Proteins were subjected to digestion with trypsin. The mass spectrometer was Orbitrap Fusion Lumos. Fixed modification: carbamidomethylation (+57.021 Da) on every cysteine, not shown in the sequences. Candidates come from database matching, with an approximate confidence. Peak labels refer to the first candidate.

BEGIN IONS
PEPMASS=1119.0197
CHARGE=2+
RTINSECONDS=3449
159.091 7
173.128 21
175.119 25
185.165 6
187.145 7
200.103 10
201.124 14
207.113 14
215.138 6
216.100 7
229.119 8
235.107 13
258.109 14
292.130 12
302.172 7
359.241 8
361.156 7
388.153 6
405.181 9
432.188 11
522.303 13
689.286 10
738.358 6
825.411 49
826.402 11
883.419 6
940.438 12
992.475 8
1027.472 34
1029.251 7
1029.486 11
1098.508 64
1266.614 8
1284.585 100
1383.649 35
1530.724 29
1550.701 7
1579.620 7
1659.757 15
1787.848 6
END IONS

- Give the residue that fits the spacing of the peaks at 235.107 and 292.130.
  Gap: 57.023 | Match: glycine (G) | Residue mass: 57.021

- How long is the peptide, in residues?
  20 residues long.

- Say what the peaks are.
  175.12 = y1, 359.24 = y3, 522.30 = y4, 825.41 = y7, 940.44 = y8, 1027.47 = y9, 1098.51 = y10, 1284.59 = y11, 1383.65 = y12, 1530.72 = y13, 1659.76 = y14, 1787.85 = y15, 235.11 = b2, 292.13 = b3, 361.16 = b4-H2O, 432.19 = b5-H2O, 689.29 = b7-H2O, 207.11 = a2, 200.10 = AQ internal, 216.10 = GSA internal, 258.11 = QE internal, 159.09 = imm(W)

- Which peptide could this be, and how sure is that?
  1) SFGSAQEFVWASDSSEYAIR	fairly confident

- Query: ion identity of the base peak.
  m/z: 1284.585 | Ion: y11 | Description: the last 11 residues (WASDSSEYAIR), charge 1+

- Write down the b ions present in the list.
  b2 and b3.

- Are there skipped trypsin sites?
  No.